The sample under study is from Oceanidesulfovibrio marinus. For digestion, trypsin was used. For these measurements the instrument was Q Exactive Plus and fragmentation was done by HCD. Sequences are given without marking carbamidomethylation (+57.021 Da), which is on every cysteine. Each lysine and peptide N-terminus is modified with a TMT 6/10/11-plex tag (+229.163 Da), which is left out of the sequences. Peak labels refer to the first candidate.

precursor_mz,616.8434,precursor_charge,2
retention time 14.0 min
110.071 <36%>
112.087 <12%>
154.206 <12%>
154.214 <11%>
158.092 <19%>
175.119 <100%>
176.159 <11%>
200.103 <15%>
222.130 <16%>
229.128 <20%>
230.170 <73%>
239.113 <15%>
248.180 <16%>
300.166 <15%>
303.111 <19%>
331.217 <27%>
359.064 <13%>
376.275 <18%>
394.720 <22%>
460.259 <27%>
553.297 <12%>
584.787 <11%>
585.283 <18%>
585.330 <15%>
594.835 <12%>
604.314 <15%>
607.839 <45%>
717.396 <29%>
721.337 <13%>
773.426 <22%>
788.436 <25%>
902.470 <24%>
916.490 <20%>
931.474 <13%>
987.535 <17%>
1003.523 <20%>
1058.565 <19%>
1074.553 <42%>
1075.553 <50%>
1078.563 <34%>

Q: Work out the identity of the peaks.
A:
mz,ion
175.119,y1
773.426,y8
902.470,y9
331.217,b1
460.259,b2
604.314,b4
717.396,b5
788.436,b6
916.490,b7
987.535,b8
1058.565,b9
158.092,y1-NH3
229.128,y2-NH3
300.166,y3-NH3
607.839,parent-H2O++
200.103,int AQ
112.087,R-NH3 immonium
230.170,tag ion

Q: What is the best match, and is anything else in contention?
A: TESGLAQAAR
Posterior probability: 0.99
Next best: none found

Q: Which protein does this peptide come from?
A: FAD-binding protein (E8L03_00165, A0ABX6NB15), residues 447 to 456 (other genes whose proteins hold it: 1).

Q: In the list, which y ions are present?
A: y1, y8 and y9.

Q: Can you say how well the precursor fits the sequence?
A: The theoretical m/z is 616.8435, which gives an error of -0.1 ppm.

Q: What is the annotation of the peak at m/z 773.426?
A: The peak at m/z 773.426 is the ion y8, which here means the last 8 residues (SGLAQAAR), charge 1+.